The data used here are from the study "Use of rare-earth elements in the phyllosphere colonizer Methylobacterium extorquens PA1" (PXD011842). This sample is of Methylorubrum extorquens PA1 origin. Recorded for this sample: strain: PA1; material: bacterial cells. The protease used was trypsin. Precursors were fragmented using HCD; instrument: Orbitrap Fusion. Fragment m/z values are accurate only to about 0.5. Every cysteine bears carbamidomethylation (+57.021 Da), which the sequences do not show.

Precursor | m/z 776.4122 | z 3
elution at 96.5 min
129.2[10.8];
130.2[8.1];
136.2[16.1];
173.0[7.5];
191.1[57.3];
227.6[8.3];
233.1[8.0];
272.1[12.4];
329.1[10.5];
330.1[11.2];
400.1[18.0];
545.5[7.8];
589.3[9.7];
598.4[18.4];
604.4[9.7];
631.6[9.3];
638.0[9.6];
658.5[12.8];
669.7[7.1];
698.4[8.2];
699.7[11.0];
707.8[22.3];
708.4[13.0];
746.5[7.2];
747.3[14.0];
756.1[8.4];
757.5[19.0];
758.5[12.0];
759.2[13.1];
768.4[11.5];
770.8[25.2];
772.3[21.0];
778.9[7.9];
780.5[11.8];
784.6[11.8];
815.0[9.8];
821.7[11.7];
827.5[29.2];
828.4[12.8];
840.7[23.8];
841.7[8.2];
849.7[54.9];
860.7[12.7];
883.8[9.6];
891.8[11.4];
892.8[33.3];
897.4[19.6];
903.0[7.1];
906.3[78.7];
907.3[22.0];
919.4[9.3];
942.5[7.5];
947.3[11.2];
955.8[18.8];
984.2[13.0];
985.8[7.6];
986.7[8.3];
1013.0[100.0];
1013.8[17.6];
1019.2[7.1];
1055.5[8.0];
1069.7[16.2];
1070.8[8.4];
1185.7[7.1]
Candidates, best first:
1) WLEHYGFRPIDVPSLVGGLTA 99%
Calculated mass: 2326.2110 Da; Error: +1.6 ppm; Cleavages seen: 10 of 20; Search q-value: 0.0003; Source protein: Phenylalanine--tRNA ligase alpha subunit (pheS, A0A2N9AUF0); Taxon: Methylorubrum extorquens
Fragment assignments:
mz,ion
136.2,Y immonium
173.0,y(2)-18
191.1,y(2)
272.1,a(2)
400.1,y(5)-18
545.5,b(8)^2+
604.4,b(15)^3+
698.4,y(14)^2+
707.8,b(11)^2+
757.5,b(12)^2+
768.4,b(6)-18
849.7,b(14)^2+
906.3,b(15)^2+
955.8,b(16)^2+
984.2,b(17)^2+
1013.0,b(18)^2+